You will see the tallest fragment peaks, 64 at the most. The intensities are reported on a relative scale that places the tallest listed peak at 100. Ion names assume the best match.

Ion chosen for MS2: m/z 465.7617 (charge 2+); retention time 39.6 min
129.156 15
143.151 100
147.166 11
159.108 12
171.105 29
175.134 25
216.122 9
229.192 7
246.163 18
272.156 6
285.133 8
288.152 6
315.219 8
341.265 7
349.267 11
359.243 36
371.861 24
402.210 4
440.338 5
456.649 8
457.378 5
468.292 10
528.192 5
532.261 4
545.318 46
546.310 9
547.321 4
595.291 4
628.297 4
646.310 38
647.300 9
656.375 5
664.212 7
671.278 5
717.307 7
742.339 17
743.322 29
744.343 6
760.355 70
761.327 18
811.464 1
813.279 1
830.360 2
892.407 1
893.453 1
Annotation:
y2 +AR 246.163
y3 +L 359.243
y4 +W 545.318
Possible sequences: {"GLNTWLAR": "90%"}
Molecular formula: C42H67N13O11
Monoisotopic mass: 929.5083 Da
Precursor error: +0.6 ppm
Observed mass: 929.509 Da
Stretches of unproven order: G1-T4, A7-R8

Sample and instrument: Proteolysis was carried out with trypsin. How were the spectra acquired? On Orbitrap Fusion, using HCD.